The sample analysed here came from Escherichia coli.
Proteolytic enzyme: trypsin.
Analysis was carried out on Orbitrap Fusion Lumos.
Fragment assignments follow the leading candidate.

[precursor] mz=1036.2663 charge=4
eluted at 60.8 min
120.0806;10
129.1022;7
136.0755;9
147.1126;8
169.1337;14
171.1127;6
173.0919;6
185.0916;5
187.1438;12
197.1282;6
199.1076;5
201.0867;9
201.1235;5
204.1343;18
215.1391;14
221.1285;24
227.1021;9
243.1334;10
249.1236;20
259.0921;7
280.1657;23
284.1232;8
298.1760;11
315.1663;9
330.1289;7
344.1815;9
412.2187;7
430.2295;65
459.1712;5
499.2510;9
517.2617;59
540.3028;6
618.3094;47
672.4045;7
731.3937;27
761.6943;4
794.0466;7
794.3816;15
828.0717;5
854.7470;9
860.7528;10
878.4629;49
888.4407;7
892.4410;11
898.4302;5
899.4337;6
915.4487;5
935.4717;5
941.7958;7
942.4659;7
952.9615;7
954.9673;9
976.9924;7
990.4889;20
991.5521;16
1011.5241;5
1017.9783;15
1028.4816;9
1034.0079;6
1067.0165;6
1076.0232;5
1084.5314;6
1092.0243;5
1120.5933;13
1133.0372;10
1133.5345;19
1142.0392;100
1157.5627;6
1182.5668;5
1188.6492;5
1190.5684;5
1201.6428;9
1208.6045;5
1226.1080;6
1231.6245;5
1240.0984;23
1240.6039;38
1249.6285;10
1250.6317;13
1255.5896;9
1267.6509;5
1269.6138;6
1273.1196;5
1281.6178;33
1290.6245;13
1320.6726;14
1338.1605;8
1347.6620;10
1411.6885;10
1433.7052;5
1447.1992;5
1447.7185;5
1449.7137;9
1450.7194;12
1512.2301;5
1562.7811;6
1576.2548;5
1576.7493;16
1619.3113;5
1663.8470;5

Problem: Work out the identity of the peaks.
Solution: y1+ (147.1126), y2+ (204.1343), y4+ (430.2295), y5+ (517.2617), y6+ (618.3094), y7+ (731.3937), y8+ (878.4629), y9+ (991.5521), y10+ (1120.5933), y11+ (1249.6285), y12+ (1320.6726), y13+ (1449.7137), y14+ (1562.7811), y15+ (1663.8470), y37+++ (1347.6620), b2+ (249.1236), b9+ (1028.4816), b16++ (898.4302), b17++ (954.9673), b18++ (990.4889), b19++ (1034.0079), b20++ (1084.5314), b21++ (1142.0392), b21+++ (761.6943), b22++ (1190.5684), b22+++ (794.0466), b23++ (1240.0984), b24++ (1290.6245), b24+++ (860.7528), b26++ (1411.6885), b27++ (1447.1992), b29++ (1576.2548), y1-H2O+ (129.1022), y3-H2O+ (315.1663), y4-H2O+ (412.2187), y5-H2O+ (499.2510), y11-H2O+ (1231.6245), b20-NH3++ (1076.0232), b21-H2O++ (1133.0372), b21-NH3++ (1133.5345), b24-H2O++ (1281.6178), b25-H2O++ (1338.1605), a2+ (221.1285), internal PV-CO (169.1337), internal TP-CO (171.1127), internal EA-CO (173.0919), internal SP (185.0916), internal TI-CO (187.1438), internal PV (197.1282), internal TP (199.1076), internal EA (201.0867), internal VT (201.1235), internal TI (215.1391), internal PE (227.1021), internal EL (243.1334), internal EE (259.0921), internal PVT-H2O (280.1657), internal PEG (284.1232), internal PVT (298.1760), internal EAE (330.1289), internal TIE (344.1815), internal EAEE (459.1712), internal PVTIE (540.3028), immonium F (120.0806), b22+++ M+1 (794.3816), b23++ M+1 (1240.6039), y11+ M+1 (1250.6317), y13+ M+1 (1450.7194), b29++ M+1 (1576.7493)

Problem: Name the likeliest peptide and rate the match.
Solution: TFMETPLAHPQRGEAELASTDPVTIEAEELFITSPEGK (confidence 99%)